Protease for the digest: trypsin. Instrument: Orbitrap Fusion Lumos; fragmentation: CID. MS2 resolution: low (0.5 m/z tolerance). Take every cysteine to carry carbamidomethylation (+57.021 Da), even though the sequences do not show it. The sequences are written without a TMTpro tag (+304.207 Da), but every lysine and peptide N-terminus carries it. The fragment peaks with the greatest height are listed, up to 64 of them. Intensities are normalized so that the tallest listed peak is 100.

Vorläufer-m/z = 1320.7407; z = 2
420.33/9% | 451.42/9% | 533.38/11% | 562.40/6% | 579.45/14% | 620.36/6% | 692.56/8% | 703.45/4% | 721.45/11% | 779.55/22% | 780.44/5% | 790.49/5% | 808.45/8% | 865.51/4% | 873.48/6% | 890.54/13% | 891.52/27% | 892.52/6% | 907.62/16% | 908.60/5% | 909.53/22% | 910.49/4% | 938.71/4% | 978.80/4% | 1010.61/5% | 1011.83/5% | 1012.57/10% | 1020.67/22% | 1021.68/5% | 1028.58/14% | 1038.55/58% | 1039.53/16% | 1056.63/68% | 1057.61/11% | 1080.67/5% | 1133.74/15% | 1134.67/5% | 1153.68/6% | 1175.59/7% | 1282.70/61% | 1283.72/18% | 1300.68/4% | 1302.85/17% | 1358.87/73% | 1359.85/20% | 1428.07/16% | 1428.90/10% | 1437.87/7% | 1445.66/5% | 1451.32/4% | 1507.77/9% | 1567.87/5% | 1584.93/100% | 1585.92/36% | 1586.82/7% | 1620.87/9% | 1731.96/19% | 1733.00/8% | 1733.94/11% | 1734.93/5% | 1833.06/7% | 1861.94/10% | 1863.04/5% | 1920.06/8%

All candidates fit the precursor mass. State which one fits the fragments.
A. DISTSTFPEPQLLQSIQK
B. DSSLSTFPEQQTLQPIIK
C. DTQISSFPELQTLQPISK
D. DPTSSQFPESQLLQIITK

A (DISTSTFPEPQLLQSIQK).

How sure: 99%
Fragment ions:
451.42,y1
579.45,y2
692.56,y3
779.55,y4
907.62,y5
1020.67,y6
1133.74,y7
1358.87,y9
1584.93,y11
1731.96,y12
1833.06,y13
1920.06,y14
420.33,b1
533.38,b2
620.36,b3
721.45,b4
808.45,b5
909.53,b6
1056.63,b7
1153.68,b8
1282.70,b9
1507.77,b11
1620.87,b12
1733.94,b13
1861.94,b14
562.40,y2-NH3
890.54,y5-NH3
1567.87,y11-NH3
703.45,b4-H2O
790.49,b5-H2O
891.52,b6-H2O
1038.55,b7-H2O
1028.58,a7
908.60,y5 13C
910.49,b6 13C
1021.68,y6 13C
1039.53,b7-H2O 13C
1057.61,b7 13C
1134.67,y7 13C
1283.72,b9 13C
1359.85,y9 13C
1585.92,y11 13C
1733.00,y12 13C
1734.93,b13 13C
1863.04,b14 13C